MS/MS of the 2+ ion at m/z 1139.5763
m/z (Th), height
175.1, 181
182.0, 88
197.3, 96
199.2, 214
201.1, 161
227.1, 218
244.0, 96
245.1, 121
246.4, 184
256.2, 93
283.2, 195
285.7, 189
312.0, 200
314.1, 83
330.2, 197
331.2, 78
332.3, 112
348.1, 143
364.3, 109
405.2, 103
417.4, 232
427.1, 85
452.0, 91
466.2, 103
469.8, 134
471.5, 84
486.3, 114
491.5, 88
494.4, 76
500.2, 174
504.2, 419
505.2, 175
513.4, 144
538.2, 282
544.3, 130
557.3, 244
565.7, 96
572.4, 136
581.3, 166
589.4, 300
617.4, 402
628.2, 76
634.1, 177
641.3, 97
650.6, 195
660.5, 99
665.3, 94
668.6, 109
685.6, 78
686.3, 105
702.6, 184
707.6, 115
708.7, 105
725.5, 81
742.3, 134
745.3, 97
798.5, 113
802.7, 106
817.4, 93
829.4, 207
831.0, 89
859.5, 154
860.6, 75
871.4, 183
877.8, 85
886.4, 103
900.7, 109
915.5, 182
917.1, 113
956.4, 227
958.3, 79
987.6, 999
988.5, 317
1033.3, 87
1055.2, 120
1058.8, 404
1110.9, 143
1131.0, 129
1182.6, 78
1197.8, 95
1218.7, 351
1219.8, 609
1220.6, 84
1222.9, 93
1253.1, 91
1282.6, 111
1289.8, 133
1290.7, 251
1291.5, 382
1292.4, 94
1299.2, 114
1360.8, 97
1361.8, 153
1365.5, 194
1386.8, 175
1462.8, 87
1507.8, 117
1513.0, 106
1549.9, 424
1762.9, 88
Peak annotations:
175.1,y1 +R
246.4,y2 +A
987.6,y9
1058.8,y10 +A
1218.7,y11 +C[Carbamidomethyl]
1289.8,y12 +A
1360.8,y13 +A
227.1,b2 +LI
314.1,b3 +S
617.4,b6 +SSE
817.4,b8 +LS
1291.5,b13
900.7,b9-H2O
199.2,a2
589.4,a6
702.6,a7
988.5,y9 isotope
1292.4,b13 isotope
Match: LISSSELSTAAC[Carbamidomethyl]APGTLEMLAR
Confidence in the match: very strong
Not ruled out: none in contention
Modifications: carbamidomethylation on C12
Molecular formula: C95H164N26O34S2
Precursor error: +1.6 ppm
Intensity explained: 29%
Bonds covered: 11 of 21
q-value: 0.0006
Source protein: PrkA family serine protein kinase (BK022_07615, A0A1S1P685)
Location: 351-372
Neutral mass: 2277.138 Da

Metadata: Taxonomy: Methylorubrum extorquens PA1. The sample: strain: PA1; material: bacterial cells; setting: in planta (Arabidopsis thaliana phyllosphere). Proteolytic enzyme: trypsin. Recorded with HCD fragmentation (instrument: Orbitrap Fusion). Fragments were measured at unit resolution, so match them within 0.5 m/z.